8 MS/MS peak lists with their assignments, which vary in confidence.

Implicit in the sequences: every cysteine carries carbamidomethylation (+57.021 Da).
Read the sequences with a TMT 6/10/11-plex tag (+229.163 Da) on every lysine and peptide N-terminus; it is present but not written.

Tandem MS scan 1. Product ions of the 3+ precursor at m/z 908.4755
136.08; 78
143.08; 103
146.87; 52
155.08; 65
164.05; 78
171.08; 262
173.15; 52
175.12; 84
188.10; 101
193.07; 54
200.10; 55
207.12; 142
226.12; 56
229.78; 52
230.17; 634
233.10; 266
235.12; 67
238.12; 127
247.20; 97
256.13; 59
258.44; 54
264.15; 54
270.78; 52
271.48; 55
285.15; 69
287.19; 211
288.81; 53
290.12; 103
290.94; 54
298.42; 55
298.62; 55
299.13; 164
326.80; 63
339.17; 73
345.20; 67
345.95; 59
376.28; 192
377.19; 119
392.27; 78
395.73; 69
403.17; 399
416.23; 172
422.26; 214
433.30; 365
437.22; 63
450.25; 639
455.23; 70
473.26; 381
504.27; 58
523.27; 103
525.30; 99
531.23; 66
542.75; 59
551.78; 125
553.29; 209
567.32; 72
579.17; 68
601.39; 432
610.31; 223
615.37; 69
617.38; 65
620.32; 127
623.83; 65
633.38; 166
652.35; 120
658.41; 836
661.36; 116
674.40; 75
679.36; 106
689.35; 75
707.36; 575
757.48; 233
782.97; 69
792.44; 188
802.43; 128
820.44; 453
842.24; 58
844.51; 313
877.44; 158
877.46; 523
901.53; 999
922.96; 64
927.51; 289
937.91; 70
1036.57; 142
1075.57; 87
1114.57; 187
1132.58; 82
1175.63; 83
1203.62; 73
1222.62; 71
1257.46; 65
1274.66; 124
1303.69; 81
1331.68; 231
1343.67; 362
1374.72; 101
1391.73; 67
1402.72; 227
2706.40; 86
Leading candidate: GYP[Oxidation]GSIGPTGAAGAP[Oxidation]GP[Oxidation]HGSVGPAGK [0.40]; else GYP[Oxidation]GSIGPTGAAGAP[Oxidation]GPH[Oxidation]GSVGPAGK [0.30]; else none of these [0.30]
Peaks accounted for for the leading candidate: 136.08 immonium Y, 143.08 internal-AA, 155.08 internal-GP, 171.08 internal-P[Oxidation]G, 200.10 internal-GAA, 226.12 internal-GPA, 230.17 tag ion, 238.12 internal-GPT-H2O, 256.13 internal-GPT, 287.19 b1, 299.13 internal-GAP[Oxidation]G, 376.28 y1, 422.26 a2, 433.30 y2, 450.25 b2, 455.23 internal-PTGAAG, 567.32 y10-H2O^2, 601.39 y4, 620.32 b4, 652.35 y12-H2O^2, 658.41 y5, 661.36 y12^2, 679.36 a5, 689.35 b5-H2O, 707.36 b5, 757.48 y6, 792.44 a6, 802.43 b6-H2O, 820.44 b6, 844.51 y7, 877.46 b7, 901.53 y8, 1075.57 b9, 1114.57 b10-H2O, 1132.58 b10, 1175.63 a11, 1203.62 b11, 1274.66 b12, 1303.69 y12-H2O, 1331.68 b13, 1374.72 a14, 1402.72 b14

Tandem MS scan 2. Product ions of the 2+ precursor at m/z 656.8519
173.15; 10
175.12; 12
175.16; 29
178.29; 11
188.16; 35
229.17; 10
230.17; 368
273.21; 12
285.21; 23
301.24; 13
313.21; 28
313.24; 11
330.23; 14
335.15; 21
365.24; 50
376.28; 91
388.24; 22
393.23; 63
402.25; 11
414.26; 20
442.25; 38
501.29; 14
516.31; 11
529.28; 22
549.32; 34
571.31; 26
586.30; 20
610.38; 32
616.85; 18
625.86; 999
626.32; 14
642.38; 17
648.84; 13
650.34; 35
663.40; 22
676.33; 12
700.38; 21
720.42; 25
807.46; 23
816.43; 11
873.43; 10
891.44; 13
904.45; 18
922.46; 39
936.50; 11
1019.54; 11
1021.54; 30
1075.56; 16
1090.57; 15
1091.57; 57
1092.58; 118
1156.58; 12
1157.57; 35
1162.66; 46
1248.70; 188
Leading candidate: M[Oxidation]ESGPW[Trp->Kynurenin]K [0.40]; else none of these [0.60]
Peaks accounted for: 230.17 tag ion, 376.28 y1, 442.25 b2-CH4SO, 529.28 b3-CH4SO, 549.32 y2-NH3, 586.30 b4-CH4SO, 663.40 y3, 720.42 y4, 807.46 y5, 873.43 b6-CH4SO, 936.50 y6

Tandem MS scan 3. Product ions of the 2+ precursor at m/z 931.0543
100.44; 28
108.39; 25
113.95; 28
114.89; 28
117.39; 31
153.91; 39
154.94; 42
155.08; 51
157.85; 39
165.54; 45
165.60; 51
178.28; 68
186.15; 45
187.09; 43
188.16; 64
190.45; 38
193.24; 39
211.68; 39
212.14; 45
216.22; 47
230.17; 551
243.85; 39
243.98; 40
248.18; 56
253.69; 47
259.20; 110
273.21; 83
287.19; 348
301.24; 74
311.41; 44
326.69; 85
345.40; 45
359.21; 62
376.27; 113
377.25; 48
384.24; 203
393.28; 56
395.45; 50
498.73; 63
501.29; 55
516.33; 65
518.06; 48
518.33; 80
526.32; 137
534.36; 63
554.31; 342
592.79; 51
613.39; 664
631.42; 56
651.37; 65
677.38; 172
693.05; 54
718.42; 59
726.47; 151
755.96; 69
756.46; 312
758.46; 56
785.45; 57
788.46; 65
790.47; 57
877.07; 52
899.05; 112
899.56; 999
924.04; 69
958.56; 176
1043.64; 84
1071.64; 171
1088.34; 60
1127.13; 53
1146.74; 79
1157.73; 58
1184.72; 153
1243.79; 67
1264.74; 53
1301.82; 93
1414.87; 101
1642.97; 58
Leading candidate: GPP[Oxidation]GPPPLILP[Oxidation]GMK [0.55]; else GPP[Oxidation]GPPPLILPGM[Oxidation]K [0.20]; else none of these [0.25]
Peaks accounted for for the leading candidate: 230.17 tag ion, 259.20 a1, 287.19 b1, 376.27 y1, 384.24 b2, 518.33 internal-PPPLI, 526.32 a4, 534.36 internal-PPLIL, 554.31 b4, 631.42 internal-PPPLIL, 651.37 b5, 677.38 y4, 790.47 y5, 958.56 b8, 1043.64 a9, 1071.64 b9, 1184.72 b10

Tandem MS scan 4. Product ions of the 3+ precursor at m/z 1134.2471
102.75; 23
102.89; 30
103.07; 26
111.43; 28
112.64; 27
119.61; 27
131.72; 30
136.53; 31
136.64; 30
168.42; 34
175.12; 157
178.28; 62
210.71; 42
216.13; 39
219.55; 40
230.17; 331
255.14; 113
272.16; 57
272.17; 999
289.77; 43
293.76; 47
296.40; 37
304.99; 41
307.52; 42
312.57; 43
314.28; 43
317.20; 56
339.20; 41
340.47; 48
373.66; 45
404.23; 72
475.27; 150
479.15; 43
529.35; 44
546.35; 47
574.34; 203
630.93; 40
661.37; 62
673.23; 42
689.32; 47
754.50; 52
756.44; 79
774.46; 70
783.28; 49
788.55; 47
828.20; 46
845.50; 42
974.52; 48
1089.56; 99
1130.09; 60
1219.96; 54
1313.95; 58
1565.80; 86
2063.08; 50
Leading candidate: SSAVSLAEN[Deamidated]GVMAEEKPVPQLNGSTGDPR isolated at M+1 [0.90]
Chemical formula: C138[13C]8H241N37[15N]2O51S
Cleavages seen: 13 of 28
Peaks accounted for: 175.12 y1, 230.17 tag ion, 255.14 y2-NH3, 272.16 internal-SLA, 272.17 y2, 317.20 b1, 339.20 internal-PQL, 404.23 b2, 475.27 b3, 546.35 a4, 574.34 b4, 661.37 b5, 689.32 y7, 756.44 b6-H2O, 774.46 b6, 845.50 b7, 1089.56 b9, 1130.09 b18^2, 2063.08 b16

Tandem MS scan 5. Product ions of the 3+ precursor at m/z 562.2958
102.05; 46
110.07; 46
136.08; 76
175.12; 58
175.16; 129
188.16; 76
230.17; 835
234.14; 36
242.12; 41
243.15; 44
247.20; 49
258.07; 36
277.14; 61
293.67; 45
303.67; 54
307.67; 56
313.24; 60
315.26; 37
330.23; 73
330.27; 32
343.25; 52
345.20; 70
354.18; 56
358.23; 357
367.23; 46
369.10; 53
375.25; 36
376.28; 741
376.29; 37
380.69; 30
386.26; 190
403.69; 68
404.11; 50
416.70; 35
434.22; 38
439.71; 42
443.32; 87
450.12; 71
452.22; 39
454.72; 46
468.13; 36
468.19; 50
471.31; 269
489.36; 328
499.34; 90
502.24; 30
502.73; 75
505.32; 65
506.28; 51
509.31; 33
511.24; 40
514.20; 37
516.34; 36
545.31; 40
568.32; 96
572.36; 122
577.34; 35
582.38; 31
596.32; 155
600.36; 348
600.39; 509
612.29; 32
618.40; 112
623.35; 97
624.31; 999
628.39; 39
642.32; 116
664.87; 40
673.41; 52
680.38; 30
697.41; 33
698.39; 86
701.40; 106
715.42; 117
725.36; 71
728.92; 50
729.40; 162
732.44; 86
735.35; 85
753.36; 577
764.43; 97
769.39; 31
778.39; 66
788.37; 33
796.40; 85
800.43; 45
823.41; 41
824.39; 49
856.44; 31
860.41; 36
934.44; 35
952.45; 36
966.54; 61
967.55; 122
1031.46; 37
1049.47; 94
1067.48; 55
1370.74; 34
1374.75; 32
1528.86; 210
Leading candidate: QLEEAENELK with an aluminium ion in place of three protons (+23.958 Da) (unlocalised) [0.90]
Peaks accounted for: 102.05 immonium E, 230.17 tag ion, 330.23 a1, 358.23 b1, 376.28 y1, 443.32 a2, 471.31 b2, 489.36 y2, 596.32 a3, 600.39 y3-H2O, 618.40 y3, 624.31 b3, 715.42 y4-NH3, 725.36 a4, 732.44 y4, 735.35 b4-H2O, 753.36 b4, 796.40 a5, 824.39 b5, 1049.47 b7-H2O, 1067.48 b7

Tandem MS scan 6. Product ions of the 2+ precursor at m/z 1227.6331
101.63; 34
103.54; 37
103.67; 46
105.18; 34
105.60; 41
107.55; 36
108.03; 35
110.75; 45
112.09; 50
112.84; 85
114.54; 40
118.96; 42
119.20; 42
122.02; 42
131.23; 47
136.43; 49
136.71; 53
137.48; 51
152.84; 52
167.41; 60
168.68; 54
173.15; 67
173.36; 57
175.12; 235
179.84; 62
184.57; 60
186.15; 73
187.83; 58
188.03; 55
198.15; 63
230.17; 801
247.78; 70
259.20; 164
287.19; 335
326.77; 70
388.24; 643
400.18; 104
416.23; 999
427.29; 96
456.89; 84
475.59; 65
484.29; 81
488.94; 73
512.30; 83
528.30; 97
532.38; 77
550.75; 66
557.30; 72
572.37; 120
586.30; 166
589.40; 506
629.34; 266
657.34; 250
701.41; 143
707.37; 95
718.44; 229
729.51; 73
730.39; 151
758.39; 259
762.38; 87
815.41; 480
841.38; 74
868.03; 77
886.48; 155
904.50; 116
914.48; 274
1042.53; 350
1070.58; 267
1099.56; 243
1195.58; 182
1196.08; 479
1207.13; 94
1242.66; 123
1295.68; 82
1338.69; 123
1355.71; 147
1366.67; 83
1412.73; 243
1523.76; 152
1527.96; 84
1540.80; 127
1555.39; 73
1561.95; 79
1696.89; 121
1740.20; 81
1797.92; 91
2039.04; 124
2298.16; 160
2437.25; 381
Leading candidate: GEP[Oxidation]GATGVQGP[Oxidation]P[Oxidation]GPAGEEGKR [0.35]; else GEP[Oxidation]GATGVQGP[Oxidation]PGP[Oxidation]AGEEGKR [0.30]; else GEP[Oxidation]GATGVQGPP[Oxidation]GP[Oxidation]AGEEGKR [0.10]; else none of these [0.25]
Peaks accounted for for the leading candidate: 112.09 immonium R-NH3, 175.12 y1, 230.17 tag ion, 259.20 a1, 287.19 b1, 388.24 a2, 400.18 internal-P[Oxidation]GATG, 416.23 b2, 532.38 y2, 572.37 y3-NH3, 586.30 b4, 589.40 y3, 629.34 a5, 657.34 b5, 701.41 y4-NH3, 718.44 y4, 730.39 a6, 758.39 b6, 762.38 y13-NH3^2, 815.41 b7, 886.48 a8, 904.50 y6, 914.48 b8, 1042.53 b9, 1099.56 b10, 1195.58 b11-NH3, 1242.66 y10, 1338.69 y11-NH3, 1355.71 y11, 1412.73 y12, 1523.76 y13-NH3, 1540.80 y13, 1696.89 y15, 1797.92 y16, 2039.04 y19

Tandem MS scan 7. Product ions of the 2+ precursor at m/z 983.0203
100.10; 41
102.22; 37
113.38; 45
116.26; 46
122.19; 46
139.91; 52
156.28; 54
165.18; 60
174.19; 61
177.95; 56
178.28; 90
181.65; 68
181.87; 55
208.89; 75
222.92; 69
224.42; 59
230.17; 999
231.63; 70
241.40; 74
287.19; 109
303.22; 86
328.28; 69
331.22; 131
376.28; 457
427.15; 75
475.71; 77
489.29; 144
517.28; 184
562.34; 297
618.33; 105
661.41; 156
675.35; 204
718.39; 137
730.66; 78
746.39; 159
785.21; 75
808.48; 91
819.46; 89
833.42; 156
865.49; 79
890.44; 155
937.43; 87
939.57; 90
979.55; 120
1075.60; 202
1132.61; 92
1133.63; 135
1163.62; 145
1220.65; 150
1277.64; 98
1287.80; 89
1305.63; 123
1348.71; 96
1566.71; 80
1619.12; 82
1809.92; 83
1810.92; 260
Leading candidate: TGETGASGPP[Oxidation]GFVGEK [0.70]; else none of these [0.30]
Peaks accounted for: 230.17 tag ion, 303.22 a1, 331.22 b1, 376.28 y1, 489.29 a3, 517.28 b3, 562.34 y3, 618.33 b4, 661.41 y4, 675.35 b5, 718.39 a6, 746.39 b6, 808.48 y5, 833.42 b7, 865.49 y6, 890.44 b8, 1075.60 y8, 1132.61 y9

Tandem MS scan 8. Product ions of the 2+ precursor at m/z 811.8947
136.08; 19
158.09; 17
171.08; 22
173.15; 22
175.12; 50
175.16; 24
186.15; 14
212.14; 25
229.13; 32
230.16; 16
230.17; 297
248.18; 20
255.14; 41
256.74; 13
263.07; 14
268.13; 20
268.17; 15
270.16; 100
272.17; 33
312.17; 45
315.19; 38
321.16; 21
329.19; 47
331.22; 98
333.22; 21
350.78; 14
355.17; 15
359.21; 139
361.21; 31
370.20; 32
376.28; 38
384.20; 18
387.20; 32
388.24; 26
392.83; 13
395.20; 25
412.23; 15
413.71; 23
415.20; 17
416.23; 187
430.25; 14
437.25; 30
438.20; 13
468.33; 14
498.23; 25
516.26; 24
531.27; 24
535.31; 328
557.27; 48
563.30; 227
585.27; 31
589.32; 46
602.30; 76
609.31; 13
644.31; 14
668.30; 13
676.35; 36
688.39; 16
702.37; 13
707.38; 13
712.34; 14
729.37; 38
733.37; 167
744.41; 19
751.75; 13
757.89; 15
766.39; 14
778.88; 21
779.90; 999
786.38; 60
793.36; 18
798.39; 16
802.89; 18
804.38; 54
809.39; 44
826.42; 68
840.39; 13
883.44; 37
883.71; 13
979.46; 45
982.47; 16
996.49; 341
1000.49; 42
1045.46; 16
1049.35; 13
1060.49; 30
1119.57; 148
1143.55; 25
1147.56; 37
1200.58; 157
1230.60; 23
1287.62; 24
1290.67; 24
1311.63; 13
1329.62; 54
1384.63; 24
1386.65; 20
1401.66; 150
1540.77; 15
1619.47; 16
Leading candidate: EGFP[Oxidation]GPP[Oxidation]GFM[Oxidation]GPR [0.75]; else none of these [0.25]
Peaks accounted for: 158.09 y1-NH3, 175.12 y1, 230.17 tag ion, 255.14 y2-NH3, 268.13 internal-P[Oxidation]GP, 272.17 y2, 312.17 y3-NH3, 329.19 y3, 331.22 a1, 359.21 b1, 388.24 a2, 412.23 y4-CH4SO, 415.20 internal-FP[Oxidation]GP, 416.23 b2, 438.20 internal-P[Oxidation]GPP[Oxidation]G, 535.31 a3, 563.30 b3, 585.27 internal-P[Oxidation]GPP[Oxidation]GF, 676.35 b4, 729.37 y7-CH4SO, 733.37 b5, 779.90 prec-CH4SO^2, 793.36 y7, 802.89 prec-H2O^2, 826.42 y8-CH4SO, 883.44 y9-CH4SO, 996.49 y10-CH4SO, 1000.49 b8, 1060.49 y10, 1119.57 a9, 1143.55 y11-CH4SO, 1147.56 b9, 1200.58 y12-CH4SO, 1230.60 b10-CH4SO, 1287.62 b11-CH4SO

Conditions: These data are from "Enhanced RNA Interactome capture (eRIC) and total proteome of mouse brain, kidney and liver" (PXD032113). The material is from Mus musculus. Organ cryosections UV-crosslinked (254 nm) or not, lysed, poly(A) RNPs captured on LNA2.T beads and RNase-eluted; SP3 digestion, TMT10plex labelling, high-pH fractionation; nano-LC C18 on Orbitrap Fusion Lumos, positive DDA. Proteins were proteolysed with trypsin. Run on Orbitrap Fusion Lumos.